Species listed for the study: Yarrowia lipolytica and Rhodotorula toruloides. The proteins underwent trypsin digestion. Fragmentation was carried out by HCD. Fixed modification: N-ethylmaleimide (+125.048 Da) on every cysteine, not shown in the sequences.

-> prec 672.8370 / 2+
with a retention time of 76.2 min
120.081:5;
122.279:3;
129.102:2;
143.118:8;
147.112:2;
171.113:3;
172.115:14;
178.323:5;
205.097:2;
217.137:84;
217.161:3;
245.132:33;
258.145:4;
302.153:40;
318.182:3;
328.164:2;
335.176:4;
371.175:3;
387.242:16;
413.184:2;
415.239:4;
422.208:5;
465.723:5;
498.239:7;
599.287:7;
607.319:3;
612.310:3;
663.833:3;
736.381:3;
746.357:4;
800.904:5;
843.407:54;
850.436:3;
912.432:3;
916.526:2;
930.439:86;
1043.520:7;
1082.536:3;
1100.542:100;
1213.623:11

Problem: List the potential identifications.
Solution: MLGISPFTYGMK 99%

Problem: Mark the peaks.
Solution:
| m/z | ion |
|---|---|
| 120.081 | F immonium |
| 129.102 | y1-H2O |
| 143.118 | internal-LG-CO |
| 147.112 | y1 |
| 171.113 | internal-LG |
| 217.137 | a2 |
| 245.132 | b2 |
| 258.145 | internal-GIS |
| 302.153 | b3 |
| 335.176 | y3 |
| 387.242 | a4 |
| 415.239 | b4 |
| 422.208 | y7++ |
| 465.723 | y8++ |
| 498.239 | y4 |
| 599.287 | y5 |
| 607.319 | y11++ |
| 663.833 | prec-H2O++ |
| 746.357 | y6 |
| 843.407 | y7 |
| 912.432 | y8-H2O |
| 930.439 | y8 |
| 1043.520 | y9 |
| 1082.536 | y10-H2O |
| 1100.542 | y10 |
| 1213.623 | y11 |

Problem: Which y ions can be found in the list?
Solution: y1, y3, y4, y5, y6, y7, y8, y9, y10 and y11.

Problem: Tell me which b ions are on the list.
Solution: b2, b3 and b4.

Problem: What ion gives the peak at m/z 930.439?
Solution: The ion observed at m/z 930.439 is y8. It represents the last 8 residues (SPFTYGMK), charge 1+.